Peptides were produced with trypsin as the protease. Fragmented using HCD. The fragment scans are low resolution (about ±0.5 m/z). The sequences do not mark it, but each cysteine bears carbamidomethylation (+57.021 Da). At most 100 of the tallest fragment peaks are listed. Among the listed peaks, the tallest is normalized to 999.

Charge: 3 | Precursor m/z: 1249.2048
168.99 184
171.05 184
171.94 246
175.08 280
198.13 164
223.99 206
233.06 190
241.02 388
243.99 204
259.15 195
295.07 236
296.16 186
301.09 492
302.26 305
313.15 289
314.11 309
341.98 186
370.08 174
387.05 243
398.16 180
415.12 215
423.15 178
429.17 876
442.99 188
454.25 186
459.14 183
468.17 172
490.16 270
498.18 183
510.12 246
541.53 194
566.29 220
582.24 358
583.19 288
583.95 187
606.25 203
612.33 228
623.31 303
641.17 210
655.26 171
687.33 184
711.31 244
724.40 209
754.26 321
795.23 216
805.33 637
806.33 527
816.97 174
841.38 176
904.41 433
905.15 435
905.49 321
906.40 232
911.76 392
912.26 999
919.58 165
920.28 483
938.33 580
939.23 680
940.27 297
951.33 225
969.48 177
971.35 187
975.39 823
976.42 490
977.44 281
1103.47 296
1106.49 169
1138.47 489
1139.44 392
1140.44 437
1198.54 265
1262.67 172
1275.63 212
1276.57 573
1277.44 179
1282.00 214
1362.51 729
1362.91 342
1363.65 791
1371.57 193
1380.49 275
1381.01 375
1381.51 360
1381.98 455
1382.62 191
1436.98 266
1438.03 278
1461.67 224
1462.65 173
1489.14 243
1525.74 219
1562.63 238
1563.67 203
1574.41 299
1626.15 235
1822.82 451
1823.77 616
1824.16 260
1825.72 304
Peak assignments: 175.08 [y1 +R] | 490.16 [y3 +WE] | 805.33 [y6 +GEE] | 904.41 [y7 +V] | 975.39 [y8 +A] | 1138.47 [y9 +Y] | 1275.63 [y10 +H] | 1362.51 [y11 +S] | 1461.67 [y12 +V] | 1562.63 [y13 +T] | 1822.82 [y15 +PY] | 1282.00 [y21++] | 1381.01 [y23++ +PT] | 171.94 [b2 +GN] | 259.15 [b3 +S] | 905.15 [b17++] | 1371.57 [y23-H2O++] | 241.02 [b3-H2O] | 754.26 [b8-NH3] | 841.38 [b9-NH3] | 969.48 [y16++ or b10-NH3] | 976.42 [y8 isotope] | 1139.44 [y9 isotope] | 1462.65 [y12 isotope] | 1563.67 [y13 isotope] | 1823.77 [y15 isotope]
Assignment: GNSVDQGLSQPTDDSCFDPYTVSHYAVGEEWER (near certain, 99%)
Modified residues: only the fixed ones | Chemical formula: C160H229N43O60S | Monoisotopic mass: 3744.5911 Da | Explained intensity: 30% | Bonds covered: 16 of 32 | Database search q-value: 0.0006 | Observed mass: 3744.593 Da | Peptide ends: one end was not made by the enzyme | Residues the ladder does not order: G1-N2, V4-Q10, P11-T12, D13-F17, P19-Y20, G28-E30, W31-E32